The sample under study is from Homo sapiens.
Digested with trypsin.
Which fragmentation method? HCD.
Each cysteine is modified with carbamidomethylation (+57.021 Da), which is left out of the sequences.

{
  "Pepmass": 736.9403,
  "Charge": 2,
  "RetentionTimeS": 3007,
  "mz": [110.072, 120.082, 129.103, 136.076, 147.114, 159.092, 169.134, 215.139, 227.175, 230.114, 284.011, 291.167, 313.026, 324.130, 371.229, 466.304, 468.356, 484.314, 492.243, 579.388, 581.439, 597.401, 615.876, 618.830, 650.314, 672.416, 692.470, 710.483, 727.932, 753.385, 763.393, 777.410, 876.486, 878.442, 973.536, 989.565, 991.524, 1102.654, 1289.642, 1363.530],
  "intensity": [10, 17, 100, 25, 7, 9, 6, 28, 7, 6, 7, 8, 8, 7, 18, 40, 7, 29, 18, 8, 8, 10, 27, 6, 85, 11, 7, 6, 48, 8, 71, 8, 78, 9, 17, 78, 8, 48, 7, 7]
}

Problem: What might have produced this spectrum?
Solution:
1) EIKLLLLGTSNSGK [very strong, 99%]

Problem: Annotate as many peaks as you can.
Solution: y1-H2O at 129.103; y1 at 147.114; a2 at 215.139; int(LL) at 227.175; y3 at 291.167; b3 at 371.229; b4-H2O at 466.304; int(IKLL) at 468.356; b4 at 484.314; y5 at 492.243; b5-H2O at 579.388; b5 at 597.401; y12++ at 615.876; y7 at 650.314; y13++ at 672.416; b6-H2O at 692.470; b6 at 710.483; prec-H2O++ at 727.932; y8 at 763.393; y9 at 876.486; y10 at 989.565; y11 at 1102.654